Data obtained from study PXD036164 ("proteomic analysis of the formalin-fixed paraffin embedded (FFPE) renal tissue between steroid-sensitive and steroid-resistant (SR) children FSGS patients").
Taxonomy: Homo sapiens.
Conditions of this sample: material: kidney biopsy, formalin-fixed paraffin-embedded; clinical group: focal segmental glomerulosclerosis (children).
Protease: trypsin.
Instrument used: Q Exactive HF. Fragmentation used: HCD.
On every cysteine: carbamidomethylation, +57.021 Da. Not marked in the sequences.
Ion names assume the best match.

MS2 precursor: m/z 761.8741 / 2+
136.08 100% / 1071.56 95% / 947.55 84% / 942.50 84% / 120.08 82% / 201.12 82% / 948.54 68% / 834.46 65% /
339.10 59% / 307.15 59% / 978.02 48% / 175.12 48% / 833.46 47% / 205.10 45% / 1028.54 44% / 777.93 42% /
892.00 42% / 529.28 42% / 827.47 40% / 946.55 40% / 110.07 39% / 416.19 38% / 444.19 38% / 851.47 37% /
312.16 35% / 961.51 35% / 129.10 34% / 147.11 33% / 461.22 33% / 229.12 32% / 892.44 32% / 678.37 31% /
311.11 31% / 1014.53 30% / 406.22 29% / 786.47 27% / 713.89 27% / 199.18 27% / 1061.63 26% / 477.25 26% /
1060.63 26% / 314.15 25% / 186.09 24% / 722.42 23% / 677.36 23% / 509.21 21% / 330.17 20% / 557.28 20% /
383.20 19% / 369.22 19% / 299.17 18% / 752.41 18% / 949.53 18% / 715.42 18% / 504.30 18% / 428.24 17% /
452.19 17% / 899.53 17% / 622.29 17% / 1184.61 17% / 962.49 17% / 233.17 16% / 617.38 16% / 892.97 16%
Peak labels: 175.12: y1; 722.42: y6; 851.47: y7; 1014.53: y8; 1071.56: y9; 1184.61: y10; 339.10: b2; 452.19: b3; 509.21: b4; 833.46: y7-H2O; 311.11: a2; 136.08: imm. Y
Sequences that fit:
#1 [Formyl]-M[Oxidation]YLGYEYVTAIR [fairly high]
Theoretical neutral mass: 1521.7174 Da; Matched intensity: 23%; Protein's organism: Homo sapiens; Neutral mass: 1521.734 Da; Residues the ladder does not order: M1-Y2, Y7-I11